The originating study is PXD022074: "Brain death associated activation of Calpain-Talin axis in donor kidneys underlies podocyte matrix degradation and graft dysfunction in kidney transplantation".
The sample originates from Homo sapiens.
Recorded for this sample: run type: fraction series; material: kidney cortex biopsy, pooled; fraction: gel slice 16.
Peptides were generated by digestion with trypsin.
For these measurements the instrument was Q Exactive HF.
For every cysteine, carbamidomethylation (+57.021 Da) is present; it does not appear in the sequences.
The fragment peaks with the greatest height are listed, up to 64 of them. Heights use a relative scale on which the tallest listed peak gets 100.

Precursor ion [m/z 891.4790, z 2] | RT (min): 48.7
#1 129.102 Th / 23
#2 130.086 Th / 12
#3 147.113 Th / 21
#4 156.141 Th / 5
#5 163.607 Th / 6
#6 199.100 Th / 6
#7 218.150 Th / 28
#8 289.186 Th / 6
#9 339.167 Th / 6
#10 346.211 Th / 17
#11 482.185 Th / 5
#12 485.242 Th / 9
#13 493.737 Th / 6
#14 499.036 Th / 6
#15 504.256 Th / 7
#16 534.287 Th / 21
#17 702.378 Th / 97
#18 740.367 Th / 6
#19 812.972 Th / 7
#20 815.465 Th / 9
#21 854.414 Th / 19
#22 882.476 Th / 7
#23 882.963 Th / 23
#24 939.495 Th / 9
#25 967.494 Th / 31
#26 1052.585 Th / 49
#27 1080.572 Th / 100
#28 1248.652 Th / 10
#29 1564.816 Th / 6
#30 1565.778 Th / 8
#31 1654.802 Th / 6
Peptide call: [+42.0106]-DGRGALQNIIPASTGAAK
Posterior probability: 75%
Marked peaks: y1+ = 147.113, y2+ = 218.150, y3+ = 289.186, y4+ = 346.211, y6+ = 534.287, y8+ = 702.378, y9+ = 815.465, y17++ = 812.972, b7+ = 740.367, b8+ = 854.414, b9+ = 967.494, b10+ = 1080.572, b12+ = 1248.652, b16+ = 1564.816, y1-H2O+ = 129.102, y1-NH3+ = 130.086, a9+ = 939.495, a10+ = 1052.585, p-H2O++ = 882.476, p-NH3++ = 882.963